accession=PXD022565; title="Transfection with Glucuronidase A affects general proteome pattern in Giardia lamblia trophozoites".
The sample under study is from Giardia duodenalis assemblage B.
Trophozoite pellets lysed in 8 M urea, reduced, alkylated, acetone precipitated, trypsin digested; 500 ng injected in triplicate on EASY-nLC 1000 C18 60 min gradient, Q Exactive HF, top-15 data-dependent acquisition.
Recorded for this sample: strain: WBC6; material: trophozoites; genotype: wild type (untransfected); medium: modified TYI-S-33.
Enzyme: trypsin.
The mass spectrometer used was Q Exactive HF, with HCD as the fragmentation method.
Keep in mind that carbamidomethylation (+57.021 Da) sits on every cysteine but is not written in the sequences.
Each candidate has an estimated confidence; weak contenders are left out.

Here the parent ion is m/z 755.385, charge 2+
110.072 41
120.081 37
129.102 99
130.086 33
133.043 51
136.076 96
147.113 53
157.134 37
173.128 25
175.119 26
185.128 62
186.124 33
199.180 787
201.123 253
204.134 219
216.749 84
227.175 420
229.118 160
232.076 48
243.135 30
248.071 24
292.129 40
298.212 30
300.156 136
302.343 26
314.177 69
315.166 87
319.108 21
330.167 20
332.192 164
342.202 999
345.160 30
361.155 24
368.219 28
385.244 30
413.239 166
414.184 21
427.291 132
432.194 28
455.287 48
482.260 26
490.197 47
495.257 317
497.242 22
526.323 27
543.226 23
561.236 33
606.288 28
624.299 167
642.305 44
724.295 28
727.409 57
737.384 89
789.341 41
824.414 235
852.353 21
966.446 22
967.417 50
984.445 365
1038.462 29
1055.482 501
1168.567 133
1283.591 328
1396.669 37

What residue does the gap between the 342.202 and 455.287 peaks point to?
The residue mass of leucine or isoleucine (L/I) is 113.084, which matches the gap of 113.085.

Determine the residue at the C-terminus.
K (lysine).

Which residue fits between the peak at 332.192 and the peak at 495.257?
Peak-to-peak difference 163.065; matches tyrosine (Y), residue mass 163.063.

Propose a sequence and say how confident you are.
* ILDIACSLEYQGK, confident

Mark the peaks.
- y(1), 147.11
- y(2), 204.13
- y(3), 332.19
- y(4), 495.26
- y(5), 624.30
- y(6), 737.38
- y(7), 824.41
- y(8), 984.45
- y(9), 1055.48
- y(10), 1168.57
- y(11), 1283.59
- y(11)++, 642.31
- y(12), 1396.67
- b(2), 227.18
- b(3), 342.20
- b(4), 455.29
- b(5), 526.32
- y(1)-H2O, 129.10
- y(1)-NH3, 130.09
- y(2)-H2O, 186.12
- y(3)-NH3, 315.17
- y(5)-H2O, 606.29
- y(8)-NH3, 967.42
- y(9)-NH3, 1038.46
- a(2), 199.18
- a(4), 427.29
- internal IA-CO, 157.13
- internal SL-CO, 173.13
- internal IA, 185.13
- internal SL, 201.12
- internal LD, 229.12
- internal AC, 232.08
- internal LE, 243.14
- internal CS, 248.07
- internal YQ, 292.13
- internal DIA, 300.16
- internal ACS, 319.11
- internal SLE, 330.17
- internal IAC, 345.16
- internal CSL, 361.16
- internal LDIA, 413.24
- internal IACS, 432.19
- internal CSLE, 490.20
- immonium C(cam), 133.04
- immonium Y, 136.08

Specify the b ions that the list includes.
b2, b3, b4 and b5.